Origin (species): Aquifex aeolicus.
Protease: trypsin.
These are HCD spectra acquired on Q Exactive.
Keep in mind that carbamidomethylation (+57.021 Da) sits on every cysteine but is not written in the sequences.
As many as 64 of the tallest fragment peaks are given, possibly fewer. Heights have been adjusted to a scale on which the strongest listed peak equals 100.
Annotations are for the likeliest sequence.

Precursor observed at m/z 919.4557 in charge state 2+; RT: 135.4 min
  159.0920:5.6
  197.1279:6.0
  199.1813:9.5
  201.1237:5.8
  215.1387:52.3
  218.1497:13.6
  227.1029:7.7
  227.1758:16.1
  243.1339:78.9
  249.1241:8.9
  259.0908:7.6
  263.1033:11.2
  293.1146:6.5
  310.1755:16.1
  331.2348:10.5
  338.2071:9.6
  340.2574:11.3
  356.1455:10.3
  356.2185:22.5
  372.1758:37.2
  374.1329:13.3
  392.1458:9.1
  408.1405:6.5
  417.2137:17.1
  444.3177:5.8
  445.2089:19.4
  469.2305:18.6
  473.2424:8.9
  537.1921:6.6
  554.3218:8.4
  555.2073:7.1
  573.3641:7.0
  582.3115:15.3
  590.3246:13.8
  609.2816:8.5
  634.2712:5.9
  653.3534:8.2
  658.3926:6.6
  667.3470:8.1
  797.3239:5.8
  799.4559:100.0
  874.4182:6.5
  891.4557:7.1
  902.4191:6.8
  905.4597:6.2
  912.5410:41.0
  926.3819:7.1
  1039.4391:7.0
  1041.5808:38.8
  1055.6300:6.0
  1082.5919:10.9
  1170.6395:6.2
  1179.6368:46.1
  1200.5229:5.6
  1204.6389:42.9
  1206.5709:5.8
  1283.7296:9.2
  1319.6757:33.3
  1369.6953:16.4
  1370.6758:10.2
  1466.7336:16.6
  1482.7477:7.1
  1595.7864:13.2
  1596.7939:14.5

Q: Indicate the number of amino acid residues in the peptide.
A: 15 residues in total.

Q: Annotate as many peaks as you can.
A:
| m/z | ion |
|---|---|
| 199.1813 | LI-CO internal |
| 201.1237 | y2-NH3 |
| 215.1387 | a2 |
| 218.1497 | y2 |
| 227.1029 | PE internal |
| 227.1758 | LI internal |
| 243.1339 | b2 |
| 259.0908 | EE internal |
| 263.1033 | FD internal |
| 293.1146 | YE internal |
| 331.2348 | y3 |
| 338.2071 | ELI-H2O internal |
| 356.1455 | PEE internal |
| 356.2185 | ELI internal |
| 372.1758 | b3 |
| 374.1329 | EFD-H2O internal |
| 392.1458 | EFD internal |
| 408.1405 | DYE internal |
| 444.3177 | y4 |
| 469.2305 | ELPE internal |
| 555.2073 | EFDY internal |
| 573.3641 | y5 |
| 582.3115 | PEELI internal |
| 634.2712 | b5 |
| 653.3534 | PEELIA internal |
| 799.4559 | y7 |
| 912.5410 | y8 |
| 926.3819 | b7 |
| 1041.5808 | y9 |
| 1204.6389 | y10 |
| 1319.6757 | y11 |
| 1466.7336 | y12 |
| 1595.7864 | y13 |
| 1596.7939 | y13 iso1 |

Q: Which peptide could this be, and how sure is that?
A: IEEFDYELPEELIAK (99%)